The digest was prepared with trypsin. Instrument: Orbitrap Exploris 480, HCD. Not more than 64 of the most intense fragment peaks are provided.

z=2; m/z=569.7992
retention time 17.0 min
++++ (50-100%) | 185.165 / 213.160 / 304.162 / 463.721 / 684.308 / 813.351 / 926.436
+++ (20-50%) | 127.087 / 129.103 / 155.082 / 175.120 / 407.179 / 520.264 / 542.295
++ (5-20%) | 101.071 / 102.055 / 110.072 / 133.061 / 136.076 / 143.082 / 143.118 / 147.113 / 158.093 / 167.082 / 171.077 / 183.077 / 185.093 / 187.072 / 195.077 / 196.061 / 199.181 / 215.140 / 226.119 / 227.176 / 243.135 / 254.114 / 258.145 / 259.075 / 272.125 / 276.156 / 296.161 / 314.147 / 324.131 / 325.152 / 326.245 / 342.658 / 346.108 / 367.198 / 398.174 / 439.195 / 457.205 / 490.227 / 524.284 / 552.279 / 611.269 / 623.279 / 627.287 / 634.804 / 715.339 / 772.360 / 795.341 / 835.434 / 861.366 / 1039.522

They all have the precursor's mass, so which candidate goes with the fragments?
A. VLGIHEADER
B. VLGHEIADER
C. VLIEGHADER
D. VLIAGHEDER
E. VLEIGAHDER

Choice C, VLIEGHADER.

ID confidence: high
Matched peaks: 813.351 y7, 926.436 y8, 304.162 y2, 213.160 b2, 185.165 a2, 684.308 y6, 463.721 y8++, 520.264 y9++, 175.120 y1, 407.179 y7++, 342.658 y6++, 627.287 y5, 835.434 b8, 490.227 y4, 398.174 y7-H2O++, 199.181 int(LI-CO), 795.341 y7-H2O, 102.055 immonium E, 110.072 immonium H, 1039.522 y9, 158.093 y1-NH3, 326.245 b3, 243.135 int(IE), 215.140 int(IE-CO), 314.147 y5++, 324.131 int(EGH), 187.072 int(EG), 227.176 int(LI)